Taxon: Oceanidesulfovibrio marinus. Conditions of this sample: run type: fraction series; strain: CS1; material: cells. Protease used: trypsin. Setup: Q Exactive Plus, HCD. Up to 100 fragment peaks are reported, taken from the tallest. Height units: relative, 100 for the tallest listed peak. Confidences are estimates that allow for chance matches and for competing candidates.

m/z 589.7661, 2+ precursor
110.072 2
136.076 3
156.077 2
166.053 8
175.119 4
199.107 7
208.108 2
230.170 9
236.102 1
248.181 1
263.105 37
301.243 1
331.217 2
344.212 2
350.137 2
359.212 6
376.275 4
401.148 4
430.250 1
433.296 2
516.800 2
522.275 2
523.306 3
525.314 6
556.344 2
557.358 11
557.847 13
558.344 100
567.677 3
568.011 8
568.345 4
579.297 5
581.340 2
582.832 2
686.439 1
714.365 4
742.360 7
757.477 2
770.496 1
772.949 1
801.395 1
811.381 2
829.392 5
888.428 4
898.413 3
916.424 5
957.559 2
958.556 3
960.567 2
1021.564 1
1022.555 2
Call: [TMT6plex]-EYGYSSPM[Oxidation]
ID confidence: 99%
Not ruled out: none in contention
Molecular formula: C49[13C]4H76N9[15N]O18S | Precursor error: +1.0 ppm | Bond coverage: 7 of 7 | Neutral mass: 1177.518 Da | Stretches of unproven order: none
Explained peaks: imm. Y at 136.076; y1 at 166.053; y2-64 at 199.107; tag ion at 230.170; y2 at 263.105; a1 at 331.217; y3 at 350.137; b1 at 359.212; b2 at 522.275; b3 at 579.297; a4 at 714.365; b4 at 742.360; a5 at 801.395; b5-18 at 811.381; b5 at 829.392; a6 at 888.428; b6-18 at 898.413; b6 at 916.424